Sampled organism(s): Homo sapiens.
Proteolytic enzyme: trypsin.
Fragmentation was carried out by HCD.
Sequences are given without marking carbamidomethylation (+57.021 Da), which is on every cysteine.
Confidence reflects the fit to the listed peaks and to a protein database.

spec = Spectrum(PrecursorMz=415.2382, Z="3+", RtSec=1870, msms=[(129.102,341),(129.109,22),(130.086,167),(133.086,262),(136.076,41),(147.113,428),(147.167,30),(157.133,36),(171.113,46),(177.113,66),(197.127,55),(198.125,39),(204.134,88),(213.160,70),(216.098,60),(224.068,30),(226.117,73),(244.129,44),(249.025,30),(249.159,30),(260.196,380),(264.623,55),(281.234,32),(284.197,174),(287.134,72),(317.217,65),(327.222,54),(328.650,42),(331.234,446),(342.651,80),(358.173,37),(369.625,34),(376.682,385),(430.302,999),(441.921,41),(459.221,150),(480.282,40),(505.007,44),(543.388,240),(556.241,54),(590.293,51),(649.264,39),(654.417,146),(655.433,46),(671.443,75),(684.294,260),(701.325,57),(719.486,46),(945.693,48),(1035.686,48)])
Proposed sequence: DKNTNQIVAIK (confidence 99%)
Elemental formula: C53H94N16O18; Calculated mass: 1242.6932 Da; Mass error: -0.3 ppm; Explained intensity: 71%; Bonds covered: 9 of 10; Protein: Cyclin-dependent kinase 7 (CDK7, P50613); Measured neutral mass: 1242.693 Da
Assignments: 129.102 y1-H2O+, 130.086 y1-NH3+, 147.113 y1+, 171.113 int. VA, 213.160 int. IV, 216.098 int. NT, 226.117 b2-H2O+, 244.129 b2+, 260.196 y2+, 284.197 int. IVA, 287.134 b5++, 331.234 y3+, 342.651 b6-NH3++, 358.173 b3+, 430.302 y4+, 459.221 b4+, 543.388 y5+, 556.241 b5-NH3+, 654.417 y6-NH3+, 671.443 y6+, 684.294 b6-NH3+, 701.325 b6+